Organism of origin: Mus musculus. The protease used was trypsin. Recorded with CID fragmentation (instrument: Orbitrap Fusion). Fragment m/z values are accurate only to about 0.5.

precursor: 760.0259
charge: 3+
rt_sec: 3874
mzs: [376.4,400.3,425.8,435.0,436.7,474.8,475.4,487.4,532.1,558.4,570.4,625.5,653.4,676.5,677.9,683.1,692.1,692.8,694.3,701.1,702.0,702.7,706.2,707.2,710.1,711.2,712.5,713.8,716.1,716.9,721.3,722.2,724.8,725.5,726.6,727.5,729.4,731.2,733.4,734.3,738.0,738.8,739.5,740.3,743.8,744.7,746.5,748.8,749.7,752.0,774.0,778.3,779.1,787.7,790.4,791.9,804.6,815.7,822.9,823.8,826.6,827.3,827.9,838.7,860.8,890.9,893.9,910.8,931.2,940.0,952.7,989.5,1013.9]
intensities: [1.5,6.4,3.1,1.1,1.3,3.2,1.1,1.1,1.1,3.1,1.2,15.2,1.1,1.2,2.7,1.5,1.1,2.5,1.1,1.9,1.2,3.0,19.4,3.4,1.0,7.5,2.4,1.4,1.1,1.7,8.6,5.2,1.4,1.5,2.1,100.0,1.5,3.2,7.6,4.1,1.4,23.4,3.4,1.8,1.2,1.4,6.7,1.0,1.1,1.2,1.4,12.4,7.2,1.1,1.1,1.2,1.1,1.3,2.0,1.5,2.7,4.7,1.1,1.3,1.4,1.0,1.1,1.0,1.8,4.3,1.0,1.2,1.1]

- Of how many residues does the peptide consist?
  18 residues in total.

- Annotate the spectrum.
  400.3 y(3) +PQR, 625.5 y(5) +PQ, 474.8 y(7) 2+ +RS[Phospho], 558.4 b(3) +[TMT6plex]-AWA, 425.8 y(7)-H3PO4 2+, 778.3 b(13)-H3PO4 2+, 727.5 precursor-H3PO4 3+

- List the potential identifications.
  {"[TMT6plex]-AWAPPASSM[Oxidation]ADRS[Phospho]PQPQR": "firm, 98%"}